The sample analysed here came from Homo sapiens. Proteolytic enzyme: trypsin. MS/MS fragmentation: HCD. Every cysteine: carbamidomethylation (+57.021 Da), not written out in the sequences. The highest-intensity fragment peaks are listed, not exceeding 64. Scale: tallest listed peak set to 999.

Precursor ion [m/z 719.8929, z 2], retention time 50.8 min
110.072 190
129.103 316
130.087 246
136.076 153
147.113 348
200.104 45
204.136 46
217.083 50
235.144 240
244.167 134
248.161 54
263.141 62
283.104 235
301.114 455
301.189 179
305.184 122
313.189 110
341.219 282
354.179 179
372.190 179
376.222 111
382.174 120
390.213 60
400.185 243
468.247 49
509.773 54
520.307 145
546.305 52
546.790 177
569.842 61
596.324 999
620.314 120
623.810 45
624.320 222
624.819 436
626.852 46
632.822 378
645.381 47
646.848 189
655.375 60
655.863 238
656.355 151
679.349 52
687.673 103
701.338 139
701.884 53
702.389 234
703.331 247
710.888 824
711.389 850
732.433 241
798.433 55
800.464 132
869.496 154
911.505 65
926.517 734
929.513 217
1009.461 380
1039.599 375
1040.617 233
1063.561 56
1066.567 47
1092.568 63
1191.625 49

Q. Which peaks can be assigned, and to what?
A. immonium H 110.072 | y1-H2O 129.103 | y1-NH3 130.087 | y1 147.113 | y2 248.161 | b3-H2O 283.104 | b3 301.114 | y3 305.184 | b7^2+ 354.179 | a4 372.190 | y4 376.222 | b4-H2O 382.174 | b4 400.185 | y10^2+ 520.307 | y11^2+ 569.842 | b12^2+ 596.324 | y12^2+ 626.852 | b13^2+ 646.848 | y13^2+ 655.375 | p-H2O^2+ 710.888 | p-NH3^2+ 711.389 | y7 732.433 | y8 869.496 | y9 926.517 | y10 1039.599 | b10 1063.561 | b12 1191.625

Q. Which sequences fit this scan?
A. EGNVLGHSRIAGTK, 99%